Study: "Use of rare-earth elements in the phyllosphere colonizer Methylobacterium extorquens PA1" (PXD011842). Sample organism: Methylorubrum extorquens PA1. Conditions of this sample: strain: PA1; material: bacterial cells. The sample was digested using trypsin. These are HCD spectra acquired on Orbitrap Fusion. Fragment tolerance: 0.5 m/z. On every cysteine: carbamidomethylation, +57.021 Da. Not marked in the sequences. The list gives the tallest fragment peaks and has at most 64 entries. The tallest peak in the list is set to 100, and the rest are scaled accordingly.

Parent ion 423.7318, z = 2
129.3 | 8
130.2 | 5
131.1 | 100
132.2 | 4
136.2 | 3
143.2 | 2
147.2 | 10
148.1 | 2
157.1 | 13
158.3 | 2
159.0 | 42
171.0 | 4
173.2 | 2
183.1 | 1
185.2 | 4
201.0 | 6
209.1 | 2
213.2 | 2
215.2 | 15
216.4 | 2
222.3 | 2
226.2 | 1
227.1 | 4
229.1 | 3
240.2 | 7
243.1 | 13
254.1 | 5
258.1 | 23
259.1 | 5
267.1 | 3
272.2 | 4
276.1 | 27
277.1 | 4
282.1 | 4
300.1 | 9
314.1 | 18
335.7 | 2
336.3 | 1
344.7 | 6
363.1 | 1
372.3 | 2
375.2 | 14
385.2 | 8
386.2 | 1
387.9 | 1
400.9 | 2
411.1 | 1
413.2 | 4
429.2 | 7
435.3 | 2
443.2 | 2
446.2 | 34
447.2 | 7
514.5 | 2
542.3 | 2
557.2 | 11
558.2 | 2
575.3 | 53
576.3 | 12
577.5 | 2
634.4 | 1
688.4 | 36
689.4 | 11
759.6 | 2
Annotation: 147.2 [y1], 276.1 [y2], 375.2 [y3], 446.2 [y4], 575.3 [y5], 688.4 [y6], 344.7 [y6++], 159.0 [b2], 272.2 [b3], 258.1 [y2-H2O], 429.2 [y4-NH3], 557.2 [y5-H2O], 254.1 [b3-H2O], 131.1 [a2], 447.2 [y4 13C], 558.2 [y5-H2O 13C], 576.3 [y5 13C], 689.4 [y6 13C]
Match: SAIEAVEK
Probability correct: 99%
Not ruled out: -
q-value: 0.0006 | From protein: Large ribosomal subunit protein uL15 (rplO, A9W4S1) | Taxon: Methylorubrum extorquens | Precursor neutral mass: 845.449 Da